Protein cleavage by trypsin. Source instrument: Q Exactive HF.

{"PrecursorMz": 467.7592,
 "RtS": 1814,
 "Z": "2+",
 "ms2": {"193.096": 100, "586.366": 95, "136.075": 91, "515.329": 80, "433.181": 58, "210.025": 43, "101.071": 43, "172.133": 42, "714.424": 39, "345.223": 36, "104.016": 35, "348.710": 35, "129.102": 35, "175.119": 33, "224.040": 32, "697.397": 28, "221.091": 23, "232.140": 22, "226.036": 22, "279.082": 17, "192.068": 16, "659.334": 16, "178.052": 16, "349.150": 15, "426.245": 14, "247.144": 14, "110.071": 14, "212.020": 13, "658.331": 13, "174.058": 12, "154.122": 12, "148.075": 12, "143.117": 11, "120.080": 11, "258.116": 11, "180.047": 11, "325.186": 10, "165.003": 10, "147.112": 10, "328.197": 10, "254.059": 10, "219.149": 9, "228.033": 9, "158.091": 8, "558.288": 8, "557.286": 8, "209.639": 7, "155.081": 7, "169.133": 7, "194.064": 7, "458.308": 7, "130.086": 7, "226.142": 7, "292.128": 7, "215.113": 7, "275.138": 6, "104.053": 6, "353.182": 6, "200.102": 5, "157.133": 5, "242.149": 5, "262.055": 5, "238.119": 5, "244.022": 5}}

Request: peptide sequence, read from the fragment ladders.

The precursor appears at m/z 467.7592 with charge 2+; its neutral mass is 933.504 Da.

From a start of water plus a proton (19.018), the y ions read from the C-terminal end:
y1 175.119: +156.101 = R
y2 232.140: +57.021 = G
y3 345.223: +113.083 = L/I
y4 458.308: +113.085 = L/I
y5 515.329: +57.021 = G
y6 586.366: +71.037 = A
y7 714.424: +128.058 = Q
What remains between the final y ion and the whole peptide (MH+)? 220.09 = tentatively G + Y, order unknown

b ions, from the N-terminus, starting at a proton (1.007):
b2 221.091: +220.084 = tentatively G + Y, order unknown
b3 349.150: +128.059 = Q

So far the sequence reads [220.084]QAGLLGR, with masses in place of the unread parts. L = Leu or Ile.

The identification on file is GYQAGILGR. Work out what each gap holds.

220.084 = GY (calculated 220.085)
Total: 933.503 Da calculated, 933.504 Da from the precursor.

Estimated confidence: 99%
Peak identities:
193.096: a_2
586.366: y_6
136.075: imm(Y)
515.329: y_5
101.071: imm(Q)
714.424: y_7
345.223: y_3
175.119: y_1
697.397: y_7-17
221.091: b_2
232.140: y_2
349.150: b_3
328.197: y_3-17
158.091: y_1-17
458.308: y_4
292.128: YQ internal
215.113: y_2-17
200.102: QA internal
242.149: AGI internal